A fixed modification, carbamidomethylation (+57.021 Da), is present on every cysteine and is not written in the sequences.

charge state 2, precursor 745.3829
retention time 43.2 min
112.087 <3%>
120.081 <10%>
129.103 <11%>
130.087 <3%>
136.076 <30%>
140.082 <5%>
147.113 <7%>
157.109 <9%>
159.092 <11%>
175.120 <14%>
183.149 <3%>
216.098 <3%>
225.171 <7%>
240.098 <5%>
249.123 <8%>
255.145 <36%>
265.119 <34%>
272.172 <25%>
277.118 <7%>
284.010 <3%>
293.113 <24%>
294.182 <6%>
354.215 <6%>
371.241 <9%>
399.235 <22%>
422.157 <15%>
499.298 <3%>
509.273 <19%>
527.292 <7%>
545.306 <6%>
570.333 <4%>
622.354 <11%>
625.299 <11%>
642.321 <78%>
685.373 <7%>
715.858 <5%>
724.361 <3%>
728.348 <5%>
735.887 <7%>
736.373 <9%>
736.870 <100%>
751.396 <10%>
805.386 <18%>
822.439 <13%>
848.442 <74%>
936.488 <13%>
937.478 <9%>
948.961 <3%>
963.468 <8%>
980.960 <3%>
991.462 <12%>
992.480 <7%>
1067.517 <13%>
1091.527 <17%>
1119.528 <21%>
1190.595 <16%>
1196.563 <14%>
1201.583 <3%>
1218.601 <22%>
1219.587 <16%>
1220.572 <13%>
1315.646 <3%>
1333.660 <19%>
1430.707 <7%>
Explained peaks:
- 175.120: y1
- 272.172: y2
- 371.241: y3
- 499.298: y4
- 685.373: y5
- 848.442: y6
- 963.468: y7
- 1091.527: y8
- 1220.572: y9
- 1333.660: y10
- 399.235: b3
- 527.292: b4
- 642.321: b5
- 805.386: b6
- 991.462: b7
- 1119.528: b8
- 1218.601: b9
- 1315.646: b10
- 157.109: y1-H2O
- 255.145: y2-NH3
- 354.215: y3-NH3
- 625.299: b5-NH3
- 1190.595: a9
- 736.373: parent-H2O++
- 736.870: parent-NH3++
- 112.087: immonium R-NH3
- 136.076: immonium Y
- 159.092: immonium W
Peptide call: RIEQDYWQVPR
Confidence: firm
Modified residues: none; Monoisotopic mass: 1488.7474 Da; Precursor mass error: +2.6 ppm; Cleavages seen: 10 of 10; From protein: Guanylate-binding protein 6 (GBP6, Q6ZN66); Protein positions: 441-451; Protein's organism: Homo sapiens; Precursor neutral mass: 1488.751 Da

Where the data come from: Sampled organism(s): Homo sapiens. The method of fragmentation was HCD.